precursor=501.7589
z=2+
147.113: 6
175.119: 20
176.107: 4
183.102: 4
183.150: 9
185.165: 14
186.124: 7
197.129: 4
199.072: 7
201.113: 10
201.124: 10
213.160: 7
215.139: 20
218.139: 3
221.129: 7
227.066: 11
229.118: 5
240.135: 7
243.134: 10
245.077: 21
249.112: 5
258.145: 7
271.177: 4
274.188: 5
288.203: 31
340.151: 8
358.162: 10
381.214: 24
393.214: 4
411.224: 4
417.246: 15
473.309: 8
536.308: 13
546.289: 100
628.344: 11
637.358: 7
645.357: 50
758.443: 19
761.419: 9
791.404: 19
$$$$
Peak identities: y1 at 175.119, int. LV-CO at 185.165, int. DL-CO at 201.124, int. LV at 213.160, int. EI-CO at 215.139, b2-H2O at 227.066, int. DL at 229.118, int. EI at 243.134, b2 at 245.077, y2-NH3 at 271.177, y2 at 288.203, b3-H2O at 340.151, b3 at 358.162, y3 at 417.246, y4 at 546.289, y5 at 645.357, y6 at 758.443
Best hit: EDLVEEIR
Conf.: 99%
PTMs: none; Calculated monoisotopic mass: 1001.5029 Da; Backbone bonds with an ion: 6 of 7; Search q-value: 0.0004; Measured neutral mass: 1001.503 Da; Order not fixed by the main ion series: E1-D2

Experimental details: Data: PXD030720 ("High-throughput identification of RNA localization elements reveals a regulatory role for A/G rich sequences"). The sample under study is from Mus musculus. Recorded for this sample: material: RNA pull-down eluate from differentiated neuronal cell lysate; extract: desthiobiotinylated RNA affinity purification. Peptides were produced with trypsin as the protease. Instrument for these spectra: Q Exactive HF. Where isotope peaks gave a fragment's charge, it was converted to its singly charged m/z.